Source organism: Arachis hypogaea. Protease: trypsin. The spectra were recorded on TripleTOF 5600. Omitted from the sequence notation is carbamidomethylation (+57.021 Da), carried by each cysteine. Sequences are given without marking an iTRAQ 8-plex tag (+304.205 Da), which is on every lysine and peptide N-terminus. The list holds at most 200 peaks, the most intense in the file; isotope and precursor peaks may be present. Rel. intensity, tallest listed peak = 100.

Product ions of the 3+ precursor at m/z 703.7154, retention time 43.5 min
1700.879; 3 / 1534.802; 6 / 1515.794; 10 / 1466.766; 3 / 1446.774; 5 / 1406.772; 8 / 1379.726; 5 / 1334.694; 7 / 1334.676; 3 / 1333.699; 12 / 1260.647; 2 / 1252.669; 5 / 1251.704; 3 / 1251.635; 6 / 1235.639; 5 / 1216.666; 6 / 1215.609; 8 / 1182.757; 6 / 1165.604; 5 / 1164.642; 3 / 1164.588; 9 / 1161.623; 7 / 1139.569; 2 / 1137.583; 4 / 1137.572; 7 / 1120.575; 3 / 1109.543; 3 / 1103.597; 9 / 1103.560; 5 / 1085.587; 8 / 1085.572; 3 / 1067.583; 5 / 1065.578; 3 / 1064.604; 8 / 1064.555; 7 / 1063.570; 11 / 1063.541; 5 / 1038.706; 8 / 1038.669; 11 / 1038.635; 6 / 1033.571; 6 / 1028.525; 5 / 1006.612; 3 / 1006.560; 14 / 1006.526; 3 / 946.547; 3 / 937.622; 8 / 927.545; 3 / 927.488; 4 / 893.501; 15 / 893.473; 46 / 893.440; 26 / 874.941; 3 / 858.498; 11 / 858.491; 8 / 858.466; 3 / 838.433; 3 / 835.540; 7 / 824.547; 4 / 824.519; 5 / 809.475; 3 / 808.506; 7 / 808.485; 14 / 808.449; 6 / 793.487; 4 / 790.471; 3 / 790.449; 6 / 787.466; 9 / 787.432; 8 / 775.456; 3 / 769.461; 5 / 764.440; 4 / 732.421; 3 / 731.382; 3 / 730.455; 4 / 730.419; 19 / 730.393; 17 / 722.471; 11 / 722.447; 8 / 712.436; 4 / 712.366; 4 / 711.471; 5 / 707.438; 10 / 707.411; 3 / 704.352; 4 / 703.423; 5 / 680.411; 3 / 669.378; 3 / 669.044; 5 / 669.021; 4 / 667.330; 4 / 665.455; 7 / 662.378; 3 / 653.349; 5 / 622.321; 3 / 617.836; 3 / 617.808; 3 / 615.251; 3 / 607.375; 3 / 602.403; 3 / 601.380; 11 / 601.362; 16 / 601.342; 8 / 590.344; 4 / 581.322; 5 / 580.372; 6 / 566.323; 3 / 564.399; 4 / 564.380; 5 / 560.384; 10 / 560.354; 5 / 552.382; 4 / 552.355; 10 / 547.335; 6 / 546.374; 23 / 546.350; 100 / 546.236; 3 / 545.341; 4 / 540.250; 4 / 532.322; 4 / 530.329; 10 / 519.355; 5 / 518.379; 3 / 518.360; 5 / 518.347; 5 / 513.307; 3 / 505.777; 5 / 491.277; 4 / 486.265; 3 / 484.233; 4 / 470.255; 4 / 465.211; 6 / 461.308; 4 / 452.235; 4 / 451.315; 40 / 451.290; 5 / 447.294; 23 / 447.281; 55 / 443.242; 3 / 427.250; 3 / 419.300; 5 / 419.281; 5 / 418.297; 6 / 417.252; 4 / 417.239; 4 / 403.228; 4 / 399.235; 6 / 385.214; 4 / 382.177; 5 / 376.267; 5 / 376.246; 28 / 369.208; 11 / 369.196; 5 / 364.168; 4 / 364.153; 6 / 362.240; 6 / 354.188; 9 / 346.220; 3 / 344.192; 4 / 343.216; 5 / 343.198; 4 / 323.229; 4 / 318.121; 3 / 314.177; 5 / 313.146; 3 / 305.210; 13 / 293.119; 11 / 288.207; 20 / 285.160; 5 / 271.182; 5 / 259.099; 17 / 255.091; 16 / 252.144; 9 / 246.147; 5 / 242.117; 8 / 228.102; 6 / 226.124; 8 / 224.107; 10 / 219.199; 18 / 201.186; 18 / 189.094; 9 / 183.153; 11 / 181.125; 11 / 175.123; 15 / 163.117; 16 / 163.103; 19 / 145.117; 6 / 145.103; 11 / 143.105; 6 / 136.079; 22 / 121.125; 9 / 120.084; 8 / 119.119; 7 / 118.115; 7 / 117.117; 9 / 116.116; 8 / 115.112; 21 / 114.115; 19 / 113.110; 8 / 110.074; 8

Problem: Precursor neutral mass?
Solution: 2108.124 Da, obtained as 3 × (m/z − 1.00728).

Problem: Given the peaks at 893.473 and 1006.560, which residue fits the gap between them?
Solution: Gap of 113.087 observed, consistent with residue mass 113.084 for leucine or isoleucine (L/I).

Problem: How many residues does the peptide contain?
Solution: It contains 18 residues.

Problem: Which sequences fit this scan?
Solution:
- AAVPSGASTGIYEALELR: 0.99

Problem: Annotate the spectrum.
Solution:
  288.207 y2+
  417.239 y3+
  530.329 y4+
  601.362 y5+
  730.419 y6+
  893.473 y7+
  1006.560 y8+
  1063.570 y9+
  1164.642 y10+
  1251.635 y11+
  1466.766 y14+
  376.246 b1+
  447.281 b2+
  546.350 b3+
  787.466 b6+
  858.498 b7+
  1103.597 b10+
  1216.666 b11+
  1379.726 b12+
  271.182 y2-NH3+
  399.235 y3-H2O+
  513.307 y4-NH3+
  617.808 y11-NH3++
  858.466 y17-H2O++
  712.436 b5-H2O+
  769.461 b6-H2O+
  1085.587 b10-H2O+
  518.360 a3+
  305.210 tag ion
  113.110 reporter ion
  114.115 reporter ion
  115.112 reporter ion
  116.116 reporter ion
  117.117 reporter ion
  118.115 reporter ion
  119.119 reporter ion
Looks chimeric with: GIDRDFEPVLSMTPLN/3 at m/z 703.36, with y3+ 343.198, b3+ 590.344, b7+ 1137.583, b9+ 1333.699